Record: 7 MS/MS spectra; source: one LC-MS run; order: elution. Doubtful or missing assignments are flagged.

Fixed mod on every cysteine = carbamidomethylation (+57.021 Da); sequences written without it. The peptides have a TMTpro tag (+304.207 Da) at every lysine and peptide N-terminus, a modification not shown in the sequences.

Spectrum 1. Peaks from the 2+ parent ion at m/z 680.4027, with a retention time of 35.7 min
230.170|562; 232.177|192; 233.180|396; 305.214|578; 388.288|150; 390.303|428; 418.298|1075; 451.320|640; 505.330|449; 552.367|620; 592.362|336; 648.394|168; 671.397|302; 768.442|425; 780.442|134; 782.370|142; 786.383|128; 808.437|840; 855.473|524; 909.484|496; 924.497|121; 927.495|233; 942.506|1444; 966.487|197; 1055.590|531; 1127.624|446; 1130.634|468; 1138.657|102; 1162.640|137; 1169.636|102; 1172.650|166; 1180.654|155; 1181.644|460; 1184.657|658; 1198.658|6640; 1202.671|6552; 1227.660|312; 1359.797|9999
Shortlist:
  LSSSETK - moderate
Fragment ions: 305.214 -> tag ion | 390.303 -> a1 | 418.298 -> b1 | 451.320 -> y1 | 505.330 -> b2 | 552.367 -> y2 | 592.362 -> b3 | 671.397 -> p-H2O^2 | 768.442 -> y4 | 780.442 -> a5 | 808.437 -> b5 | 855.473 -> y5 | 909.484 -> b6 | 924.497 -> y6-H2O | 942.506 -> y6 | 1359.797 -> p

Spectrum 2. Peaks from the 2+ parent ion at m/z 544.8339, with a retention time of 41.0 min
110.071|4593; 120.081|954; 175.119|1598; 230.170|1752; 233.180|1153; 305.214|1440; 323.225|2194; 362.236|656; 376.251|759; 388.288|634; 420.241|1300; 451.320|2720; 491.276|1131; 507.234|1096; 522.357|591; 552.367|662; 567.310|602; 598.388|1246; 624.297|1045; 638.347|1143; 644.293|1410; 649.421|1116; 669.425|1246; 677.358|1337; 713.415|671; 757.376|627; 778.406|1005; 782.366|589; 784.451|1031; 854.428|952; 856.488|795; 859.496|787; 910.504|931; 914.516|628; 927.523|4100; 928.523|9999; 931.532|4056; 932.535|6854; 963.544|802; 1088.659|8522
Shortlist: unidentified
Part of the spectrum fits: WGETPLHTACR, 3+, precursor 544.61. Ions: 175.119 -> y1 | 507.234 -> y4 | 644.293 -> y5 | 677.358 -> b3 | 757.376 -> y6 | 778.406 -> b4 | 854.428 -> y7

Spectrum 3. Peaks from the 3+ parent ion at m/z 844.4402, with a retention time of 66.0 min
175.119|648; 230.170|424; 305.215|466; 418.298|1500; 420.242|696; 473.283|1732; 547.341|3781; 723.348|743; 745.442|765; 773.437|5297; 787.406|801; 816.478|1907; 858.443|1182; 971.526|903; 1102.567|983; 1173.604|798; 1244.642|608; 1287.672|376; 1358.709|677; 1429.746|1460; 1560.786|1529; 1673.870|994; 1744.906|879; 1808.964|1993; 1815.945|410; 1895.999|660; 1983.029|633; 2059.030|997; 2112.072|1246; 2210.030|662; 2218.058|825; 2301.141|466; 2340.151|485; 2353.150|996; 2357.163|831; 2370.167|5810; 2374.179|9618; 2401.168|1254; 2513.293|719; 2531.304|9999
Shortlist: unidentified

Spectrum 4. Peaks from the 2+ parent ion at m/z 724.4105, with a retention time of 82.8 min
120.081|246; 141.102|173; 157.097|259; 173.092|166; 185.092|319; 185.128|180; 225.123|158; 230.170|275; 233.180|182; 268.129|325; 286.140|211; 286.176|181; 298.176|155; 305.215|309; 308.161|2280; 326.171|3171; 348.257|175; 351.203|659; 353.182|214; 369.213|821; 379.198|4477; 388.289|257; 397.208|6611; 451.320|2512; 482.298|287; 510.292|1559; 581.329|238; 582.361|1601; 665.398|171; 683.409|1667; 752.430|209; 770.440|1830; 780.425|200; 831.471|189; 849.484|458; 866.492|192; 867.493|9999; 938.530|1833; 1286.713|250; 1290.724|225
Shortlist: no reliable match

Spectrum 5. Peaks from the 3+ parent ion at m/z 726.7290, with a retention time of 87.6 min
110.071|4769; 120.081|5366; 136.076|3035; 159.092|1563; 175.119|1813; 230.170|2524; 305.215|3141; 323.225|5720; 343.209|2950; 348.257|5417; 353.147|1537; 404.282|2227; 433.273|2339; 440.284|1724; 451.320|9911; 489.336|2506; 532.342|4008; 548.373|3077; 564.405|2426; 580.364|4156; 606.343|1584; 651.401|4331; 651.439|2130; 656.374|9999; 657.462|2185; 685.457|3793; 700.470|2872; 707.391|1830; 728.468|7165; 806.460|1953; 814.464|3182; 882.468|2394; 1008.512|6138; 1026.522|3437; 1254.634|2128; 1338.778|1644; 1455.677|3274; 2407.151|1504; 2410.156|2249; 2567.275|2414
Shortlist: not identified

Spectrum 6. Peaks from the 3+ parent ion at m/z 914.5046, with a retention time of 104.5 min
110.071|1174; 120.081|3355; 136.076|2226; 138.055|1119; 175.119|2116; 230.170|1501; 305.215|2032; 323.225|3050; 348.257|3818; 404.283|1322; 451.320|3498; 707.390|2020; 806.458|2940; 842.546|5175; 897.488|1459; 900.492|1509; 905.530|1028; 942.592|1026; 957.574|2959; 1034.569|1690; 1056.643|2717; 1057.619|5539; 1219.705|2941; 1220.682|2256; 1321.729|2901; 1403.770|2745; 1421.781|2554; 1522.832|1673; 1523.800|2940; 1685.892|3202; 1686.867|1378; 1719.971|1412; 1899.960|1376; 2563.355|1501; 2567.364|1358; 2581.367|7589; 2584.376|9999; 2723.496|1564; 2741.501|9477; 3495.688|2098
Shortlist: no confident match

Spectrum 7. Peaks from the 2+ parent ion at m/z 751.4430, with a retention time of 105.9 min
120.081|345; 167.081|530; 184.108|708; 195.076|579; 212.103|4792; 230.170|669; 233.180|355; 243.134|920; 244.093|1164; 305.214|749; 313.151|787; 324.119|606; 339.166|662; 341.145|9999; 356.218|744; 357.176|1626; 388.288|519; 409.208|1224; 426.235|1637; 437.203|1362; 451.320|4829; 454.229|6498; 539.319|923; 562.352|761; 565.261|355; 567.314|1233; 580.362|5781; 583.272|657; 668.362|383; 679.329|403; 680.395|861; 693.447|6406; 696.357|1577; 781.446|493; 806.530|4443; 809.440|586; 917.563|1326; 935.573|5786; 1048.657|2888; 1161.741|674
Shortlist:
  DEFIIEK - very weak
  DFEIIEK - very weak
The peaks leave doubt about the order of one residue pair.
Fragment ions (top candidate): 120.081 -> F immonium | 243.134 -> int. IE | 305.214 -> tag ion | 356.218 -> int. IIE | 451.320 -> y1 | 562.352 -> y2-H2O | 580.362 -> y2 | 668.362 -> a3 | 693.447 -> y3 | 696.357 -> b3 | 781.446 -> a4 | 806.530 -> y4 | 809.440 -> b4

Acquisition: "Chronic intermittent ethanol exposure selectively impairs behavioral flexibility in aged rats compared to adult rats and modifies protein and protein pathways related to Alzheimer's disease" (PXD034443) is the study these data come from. The analysed material came from Rattus norvegicus. Experimental condition: material: hippocampus; time: aged (70 weeks old at start); tmt mix: ethanol gavage and water gavage rats; fraction: 4. Digestion of the proteins employed trypsin. Measurements were performed with Q Exactive HF as the instrument.